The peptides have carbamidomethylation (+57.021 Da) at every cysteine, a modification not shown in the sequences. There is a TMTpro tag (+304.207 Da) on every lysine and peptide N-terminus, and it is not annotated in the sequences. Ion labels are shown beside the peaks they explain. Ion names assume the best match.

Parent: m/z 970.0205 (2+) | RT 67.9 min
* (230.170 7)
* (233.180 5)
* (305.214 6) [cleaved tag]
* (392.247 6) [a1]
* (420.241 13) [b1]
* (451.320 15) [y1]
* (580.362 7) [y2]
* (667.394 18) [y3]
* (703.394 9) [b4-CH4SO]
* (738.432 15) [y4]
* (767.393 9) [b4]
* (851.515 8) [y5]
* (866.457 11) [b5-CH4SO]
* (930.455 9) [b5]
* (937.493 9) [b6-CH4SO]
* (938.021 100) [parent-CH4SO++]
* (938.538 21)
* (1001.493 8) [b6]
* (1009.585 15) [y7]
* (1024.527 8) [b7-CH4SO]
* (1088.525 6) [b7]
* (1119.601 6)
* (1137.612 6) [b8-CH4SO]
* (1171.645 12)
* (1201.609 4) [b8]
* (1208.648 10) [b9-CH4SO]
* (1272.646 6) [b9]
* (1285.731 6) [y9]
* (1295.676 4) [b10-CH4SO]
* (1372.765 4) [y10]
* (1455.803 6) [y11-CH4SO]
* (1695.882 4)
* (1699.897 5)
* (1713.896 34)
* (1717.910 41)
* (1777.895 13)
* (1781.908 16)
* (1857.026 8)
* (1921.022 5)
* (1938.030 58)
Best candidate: DM[Oxidation]SLYASLASEK
Confidence in the match: very high
Other contenders: nothing close
Modified residues: oxidation on M2
Calculated monoisotopic mass: 1938.0265 Da
Error: -0.0 ppm
Explained intensity: 58%
Cleavages seen: 11 of 11
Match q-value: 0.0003
Source protein: Microtubule-associated protein 1B (Map1b, P15205)
Residues: 1751-1762
Precursor neutral mass: 1938.026 Da

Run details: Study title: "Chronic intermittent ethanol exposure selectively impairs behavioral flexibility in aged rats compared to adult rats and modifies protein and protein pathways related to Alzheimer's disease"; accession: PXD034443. Sample source (organism): Rattus norvegicus. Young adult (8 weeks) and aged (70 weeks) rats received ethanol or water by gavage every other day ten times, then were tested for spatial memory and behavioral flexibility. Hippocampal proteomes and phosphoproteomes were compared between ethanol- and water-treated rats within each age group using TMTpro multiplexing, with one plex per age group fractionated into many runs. Conditions of this sample: material: hippocampus; time: aged (70 weeks old at start); tmt mix: ethanol gavage and water gavage rats; fraction: 2. enzyme=trypsin. MS/MS acquired on Q Exactive HF.